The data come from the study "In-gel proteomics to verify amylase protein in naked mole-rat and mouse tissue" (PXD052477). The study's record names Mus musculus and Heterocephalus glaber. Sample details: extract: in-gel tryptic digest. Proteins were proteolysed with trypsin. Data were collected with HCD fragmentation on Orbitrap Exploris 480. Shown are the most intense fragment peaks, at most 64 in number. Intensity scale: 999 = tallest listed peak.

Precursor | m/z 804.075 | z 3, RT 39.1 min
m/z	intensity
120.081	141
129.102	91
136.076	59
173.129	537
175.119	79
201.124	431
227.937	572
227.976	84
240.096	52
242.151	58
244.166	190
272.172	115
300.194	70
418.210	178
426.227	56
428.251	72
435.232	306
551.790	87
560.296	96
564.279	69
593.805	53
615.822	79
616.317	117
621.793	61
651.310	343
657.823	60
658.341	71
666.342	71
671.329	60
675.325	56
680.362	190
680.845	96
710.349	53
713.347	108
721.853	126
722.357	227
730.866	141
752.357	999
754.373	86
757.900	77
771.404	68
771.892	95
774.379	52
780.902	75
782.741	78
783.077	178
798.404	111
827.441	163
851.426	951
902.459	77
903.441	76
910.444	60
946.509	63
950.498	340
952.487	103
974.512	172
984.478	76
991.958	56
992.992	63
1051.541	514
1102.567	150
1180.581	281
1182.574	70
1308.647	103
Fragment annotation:
y1: 175.119
y3: 435.232
y4: 564.279
y5: 651.310
y6: 752.357
y7: 851.426
y8: 950.498
y9: 1051.541
y10: 1180.581
y11: 1308.647
y16++: 991.958
b2: 201.124
b3: 300.194
b7: 827.441
b8: 974.512
b9: 1102.567
b9++: 551.790
b10++: 615.822
b12++: 730.866
y3-NH3: 418.210
y12-NH3++: 710.349
b11-H2O++: 671.329
b12-H2O++: 721.853
b12-NH3++: 722.357
b13-NH3++: 771.892
a2: 173.129
a8: 946.509
precursor-NH3+++: 798.404
imm F: 120.081
imm Y: 136.076
Best hit: SLVKDHFFQQETVVTSEPYR (very strong, 99%)
Molecular formula: C109H164N28O34
Backbone bonds with an ion: 15 of 19
Protein: Sprouty-related, EVH1 domain-containing protein 1 (Spred1, Q924S8)
Location: 151-170
Taxon: Mus musculus
Measured neutral mass: 2409.203 Da
Residues the ladder does not order: S1-L2, D5-F7, P18-Y19